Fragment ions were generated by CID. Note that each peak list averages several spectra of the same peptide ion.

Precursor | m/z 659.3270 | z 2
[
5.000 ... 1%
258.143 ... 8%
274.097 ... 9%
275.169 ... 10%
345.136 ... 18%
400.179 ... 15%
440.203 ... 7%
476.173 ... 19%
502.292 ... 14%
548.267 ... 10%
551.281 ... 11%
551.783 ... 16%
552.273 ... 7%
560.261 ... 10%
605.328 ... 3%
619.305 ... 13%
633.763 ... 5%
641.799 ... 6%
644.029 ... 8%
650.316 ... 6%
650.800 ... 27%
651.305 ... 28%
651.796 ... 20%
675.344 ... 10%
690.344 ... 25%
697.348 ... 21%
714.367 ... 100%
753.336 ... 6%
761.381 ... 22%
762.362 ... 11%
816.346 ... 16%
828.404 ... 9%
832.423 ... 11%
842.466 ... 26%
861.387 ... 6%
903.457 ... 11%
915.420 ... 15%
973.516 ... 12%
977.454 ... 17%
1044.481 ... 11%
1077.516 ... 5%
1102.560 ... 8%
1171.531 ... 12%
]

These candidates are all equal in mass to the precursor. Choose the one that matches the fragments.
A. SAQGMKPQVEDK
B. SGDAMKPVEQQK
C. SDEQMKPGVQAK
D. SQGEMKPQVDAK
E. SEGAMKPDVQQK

E. Matched b and y fragment ions: 2 for A, 3 for B, 3 for C, 3 for D and 12 for E.

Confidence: 99%
Peak labels:
ion	m/z
y2-NH3+	258.143
b3+	274.097
y2+	275.169
b4+	345.136
internal-PDVQ	440.203
b5+	476.173
y4+	502.292
y10++	551.281
parent-H2O++	650.316
parent-NH3++	650.800
parent-NH3++ M+1	651.305
parent-NH3++ M+2	651.796
y6-NH3+	697.348
y6+	714.367
b8+	816.346
y7+	842.466
b9+	915.420
y8+	973.516
b11+	1171.531